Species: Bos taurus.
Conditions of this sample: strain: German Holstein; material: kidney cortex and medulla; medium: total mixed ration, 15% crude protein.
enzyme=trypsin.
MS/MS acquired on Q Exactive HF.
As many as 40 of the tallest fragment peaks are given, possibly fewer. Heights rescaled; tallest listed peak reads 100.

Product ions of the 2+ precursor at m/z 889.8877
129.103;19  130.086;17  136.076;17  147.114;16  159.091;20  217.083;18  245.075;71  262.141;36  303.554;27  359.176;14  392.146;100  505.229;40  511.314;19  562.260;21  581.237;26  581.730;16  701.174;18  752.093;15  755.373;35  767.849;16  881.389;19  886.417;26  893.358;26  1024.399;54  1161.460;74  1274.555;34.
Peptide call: DEFLLHMSEDNWDK
Certainty: confident, 99%
Calculated monoisotopic mass: 1777.7618 Da
Precursor mass error: -0.5 ppm
Matched intensity: 84%
Backbone bonds with an ion: 9 of 13
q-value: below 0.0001
Protein match: (3R)-3-hydroxyacyl-CoA dehydrogenase (HSD17B8, A0AAF6DLJ3)
Residues: 107-120
Marked peaks:
y1-H2O: 129.103
y1-NH3: 130.086
y1: 147.114
immonium W: 159.091
a2: 217.083
b2: 245.075
y2: 262.141
b3: 392.146
b4: 505.229
y4: 562.260
y9(2+): 581.237
b6: 755.373
y12(2+): 767.849
prec-NH3(2+): 881.389
b7: 886.417
y7: 893.358
y8: 1024.399
y9: 1161.460
y10: 1274.555